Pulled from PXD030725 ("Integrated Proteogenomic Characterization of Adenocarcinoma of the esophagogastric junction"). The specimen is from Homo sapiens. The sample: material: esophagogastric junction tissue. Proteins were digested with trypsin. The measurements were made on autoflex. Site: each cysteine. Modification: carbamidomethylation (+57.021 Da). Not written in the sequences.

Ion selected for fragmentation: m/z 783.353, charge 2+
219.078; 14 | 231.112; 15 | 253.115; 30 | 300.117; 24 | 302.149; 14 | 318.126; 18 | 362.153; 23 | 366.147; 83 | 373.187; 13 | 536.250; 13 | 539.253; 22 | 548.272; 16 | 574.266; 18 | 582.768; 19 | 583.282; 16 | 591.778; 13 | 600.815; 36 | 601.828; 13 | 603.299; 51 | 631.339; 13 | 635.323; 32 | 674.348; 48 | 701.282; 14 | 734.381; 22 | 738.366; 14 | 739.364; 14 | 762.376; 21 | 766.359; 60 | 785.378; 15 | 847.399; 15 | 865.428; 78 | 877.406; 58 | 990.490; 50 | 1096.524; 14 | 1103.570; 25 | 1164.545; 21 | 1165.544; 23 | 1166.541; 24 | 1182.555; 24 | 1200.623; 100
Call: MVMLQYVTESMAY (0.99)
Elemental formula: C69H108N14O21S3; Matched intensity: 47%; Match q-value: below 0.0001; Precursor neutral mass: 1564.691 Da; Peptide ends: one end was not made by the enzyme; Residues the ladder does not order: M1-V2, L4-Q5, T8-S10, A12-Y13
Annotation:
| m/z | ion |
|---|---|
| 253.115 | y2 |
| 701.282 | y6 |
| 231.112 | b2 |
| 362.153 | b3 |
| 603.299 | b5 |
| 766.359 | b6 |
| 865.428 | b7 |
| 1182.555 | b10 |
| 366.147 | y3-H2O |
| 1164.545 | b10-H2O |
| 1165.544 | b10-NH3 |
| 738.366 | a6 |
| 300.117 | internal TES-H2O |
| 318.126 | internal TES |
| 373.187 | internal MLQ |
| 536.250 | internal MLQY |
| 1166.541 | b10-NH3 isotope |